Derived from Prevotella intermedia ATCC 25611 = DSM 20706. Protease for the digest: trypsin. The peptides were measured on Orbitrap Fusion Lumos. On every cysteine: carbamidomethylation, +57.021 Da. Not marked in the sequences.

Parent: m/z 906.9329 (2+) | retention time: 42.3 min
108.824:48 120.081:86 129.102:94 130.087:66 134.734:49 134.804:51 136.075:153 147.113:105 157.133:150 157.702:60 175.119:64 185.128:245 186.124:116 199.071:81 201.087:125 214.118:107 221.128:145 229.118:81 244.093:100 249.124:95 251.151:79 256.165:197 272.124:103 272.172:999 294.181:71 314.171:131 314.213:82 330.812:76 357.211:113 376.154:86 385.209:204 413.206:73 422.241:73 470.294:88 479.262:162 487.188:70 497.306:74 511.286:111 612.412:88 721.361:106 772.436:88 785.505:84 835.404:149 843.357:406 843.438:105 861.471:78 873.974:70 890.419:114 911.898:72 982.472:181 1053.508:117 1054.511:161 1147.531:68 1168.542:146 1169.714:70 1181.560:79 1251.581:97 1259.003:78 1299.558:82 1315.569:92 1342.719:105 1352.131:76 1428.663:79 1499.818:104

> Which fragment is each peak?
  147.113 y1 +K
  294.181 y2 +F
  422.241 y4 +GA
  479.262 y5 +G
  721.361 y7 +NQ
  835.404 y8 +N
  982.472 y9 +F
  1053.508 y10 +A
  1168.542 y11 +D
  1315.569 y12 +M[Oxidation]
  1428.663 y13 +I
  185.128 b2 +LA
  256.165 b3 +A
  385.209 b4 +E
  129.102 y1-H2O
  130.087 y1-NH3
  1251.581 y12-CH4SO
  157.133 a2
  357.211 a4
  272.124 int. AAE
  314.171 int. AEI
  376.154 int. IM[Oxidation]D
  120.081 imm(F)

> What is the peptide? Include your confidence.
LAAEIM[Oxidation]DAFNNQGGAFK
Estimated probability: 0.99

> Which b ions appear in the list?
b2, b3 and b4.